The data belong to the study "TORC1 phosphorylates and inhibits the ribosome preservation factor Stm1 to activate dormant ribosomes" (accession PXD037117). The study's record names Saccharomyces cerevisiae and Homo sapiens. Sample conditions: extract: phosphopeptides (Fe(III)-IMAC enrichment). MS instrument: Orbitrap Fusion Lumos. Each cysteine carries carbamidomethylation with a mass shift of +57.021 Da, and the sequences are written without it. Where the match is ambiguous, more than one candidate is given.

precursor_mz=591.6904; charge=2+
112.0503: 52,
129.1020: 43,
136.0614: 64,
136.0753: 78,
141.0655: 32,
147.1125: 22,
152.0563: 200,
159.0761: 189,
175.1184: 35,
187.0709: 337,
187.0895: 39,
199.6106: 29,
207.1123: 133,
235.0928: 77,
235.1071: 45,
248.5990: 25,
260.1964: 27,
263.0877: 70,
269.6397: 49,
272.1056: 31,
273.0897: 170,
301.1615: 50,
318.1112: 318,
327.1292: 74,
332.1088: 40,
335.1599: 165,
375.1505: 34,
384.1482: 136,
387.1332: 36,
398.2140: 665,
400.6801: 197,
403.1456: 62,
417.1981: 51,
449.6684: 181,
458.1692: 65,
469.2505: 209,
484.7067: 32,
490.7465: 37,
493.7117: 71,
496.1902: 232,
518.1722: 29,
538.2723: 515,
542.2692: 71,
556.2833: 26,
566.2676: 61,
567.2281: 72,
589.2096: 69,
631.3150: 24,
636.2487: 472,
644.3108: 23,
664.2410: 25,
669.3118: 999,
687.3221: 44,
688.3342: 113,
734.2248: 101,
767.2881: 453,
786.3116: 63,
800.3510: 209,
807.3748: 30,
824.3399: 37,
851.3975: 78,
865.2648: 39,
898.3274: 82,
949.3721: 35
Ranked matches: {"DAMMS(+79.97)APGS(+79.97)R": "99%"}
Modifications: phosphorylation on S5 and phosphorylation on S9
Formula: C39H69N13O21P2S2
Share of listed intensity explained: 47%
Observed mass: 1181.366 Da
Ion assignments: 398.2140 y4-H3PO4, 636.2487 y6-H3PO4, 767.2881 y7-H3PO4, 187.0709 b2, 318.1112 b3, 496.1902 y4, 469.2505 y5-H3PO4, 159.0761 a2, 449.6684 y8-H3PO4++, 384.1482 y7-H3PO4++, 734.2248 y6, 898.3274 y8-H3PO4, 235.0928 internal MM-CO, 567.2281 y5, 263.0877 internal MM, 589.2096 b6-H3PO4, 301.1615 y3-H3PO4, 865.2648 y7, 175.1184 y1, 518.1722 b5-H3PO4